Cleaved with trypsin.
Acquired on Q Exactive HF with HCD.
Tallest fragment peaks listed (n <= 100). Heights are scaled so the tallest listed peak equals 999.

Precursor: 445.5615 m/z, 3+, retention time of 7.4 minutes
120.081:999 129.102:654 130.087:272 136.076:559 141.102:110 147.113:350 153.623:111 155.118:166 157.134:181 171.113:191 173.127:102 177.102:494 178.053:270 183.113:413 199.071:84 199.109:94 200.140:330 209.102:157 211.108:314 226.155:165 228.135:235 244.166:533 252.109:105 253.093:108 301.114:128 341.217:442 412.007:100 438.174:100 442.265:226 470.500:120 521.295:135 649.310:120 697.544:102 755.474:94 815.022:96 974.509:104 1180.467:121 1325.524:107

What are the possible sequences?
LNIDHNADTPPK [0.99]

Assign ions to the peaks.
147.11 -> y1; 244.17 -> y2; 171.11 -> y3^2; 442.27 -> y4; 228.14 -> b2; 341.22 -> b3; 129.10 -> y1-H2O; 130.09 -> y1-NH3; 226.16 -> y2-H2O; 211.11 -> b2-NH3; 200.14 -> a2; 301.11 -> internal-NAD; 438.17 -> internal-DHNA

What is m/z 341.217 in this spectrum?
The peak at m/z 341.217 is assigned to b3, which represents the first 3 residues (LNI), charge 1+.

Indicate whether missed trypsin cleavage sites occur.
The peptide contains none.

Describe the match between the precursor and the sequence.
The calculated value is m/z 445.5615, and the resulting error is 0.0 ppm.